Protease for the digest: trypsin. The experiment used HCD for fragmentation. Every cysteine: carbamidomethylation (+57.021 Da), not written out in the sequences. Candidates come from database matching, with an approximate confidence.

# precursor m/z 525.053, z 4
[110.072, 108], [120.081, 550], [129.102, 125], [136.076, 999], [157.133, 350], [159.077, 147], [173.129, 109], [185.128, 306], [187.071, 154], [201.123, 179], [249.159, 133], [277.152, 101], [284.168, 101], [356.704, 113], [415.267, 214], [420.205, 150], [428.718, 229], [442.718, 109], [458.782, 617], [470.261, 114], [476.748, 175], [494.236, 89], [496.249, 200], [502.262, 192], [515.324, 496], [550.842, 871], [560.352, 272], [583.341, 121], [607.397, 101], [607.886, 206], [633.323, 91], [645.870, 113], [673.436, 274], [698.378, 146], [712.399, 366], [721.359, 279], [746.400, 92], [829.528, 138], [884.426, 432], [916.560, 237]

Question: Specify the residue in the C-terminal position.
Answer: Residue: arginine (R).

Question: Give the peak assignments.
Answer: H immonium (110.072), Y immonium (136.076), a2 (157.133), int LS-28 (173.129), b2 (185.128), int LS (201.123), y8^2 (415.267), b8^2 (442.718), y9^2 (458.782), b5 (494.236), y10^2 (515.324), y11^2 (550.842), y5 (560.352), y6 (673.436), b7 (721.359), y8 (829.528), b8 (884.426), y9 (916.560)

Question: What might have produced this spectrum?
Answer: {"LAGHDINYLALSGVLSKIGR": "99%"}